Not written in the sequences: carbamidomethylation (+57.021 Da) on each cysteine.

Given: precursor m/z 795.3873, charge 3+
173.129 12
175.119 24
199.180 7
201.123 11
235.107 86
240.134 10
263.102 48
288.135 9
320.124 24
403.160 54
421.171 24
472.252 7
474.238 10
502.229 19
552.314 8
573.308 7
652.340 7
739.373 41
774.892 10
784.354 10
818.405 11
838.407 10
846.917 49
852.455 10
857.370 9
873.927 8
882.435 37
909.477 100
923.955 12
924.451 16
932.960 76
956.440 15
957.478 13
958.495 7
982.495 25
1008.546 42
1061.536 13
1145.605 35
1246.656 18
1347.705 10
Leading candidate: DFGTVTAGSSNTTHVGISYNSLR [0.99]
PTMs: none; Elemental formula: C101H158N30O37; Monoisotopic mass: 2383.1404 Da; Intensity explained: 90%; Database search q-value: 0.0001; Neutral mass: 2383.140 Da
Interpreted peaks:
- 175.119: y1
- 652.340: y5
- 739.373: y6
- 852.455: y7
- 909.477: y8
- 1008.546: y9
- 1145.605: y10
- 573.308: y10 2+
- 1246.656: y11
- 1347.705: y12
- 774.892: y14 2+
- 818.405: y15 2+
- 846.917: y16 2+
- 882.435: y17 2+
- 932.960: y18 2+
- 982.495: y19 2+
- 1061.536: y21 2+
- 263.102: b2
- 320.124: b3
- 421.171: b4
- 472.252: y4-NH3
- 838.407: y16-NH3 2+
- 873.927: y17-NH3 2+
- 923.955: y18-H2O 2+
- 924.451: y18-NH3 2+
- 403.160: b4-H2O
- 502.229: b5-H2O
- 235.107: a2
- 173.129: internal TV-CO
- 201.123: internal TV

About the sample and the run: The sample derives from Moorella thermoacetica ATCC 39073. Recorded for this sample: strain: ATCC 39073; material: spores; treatment: sporulation at 55 °C; medium: meat liver agar; extract: total spore protein extract. Proteins were subjected to digestion with trypsin. The measurements used Exactive Plus as the mass spectrometer and HCD for fragmentation.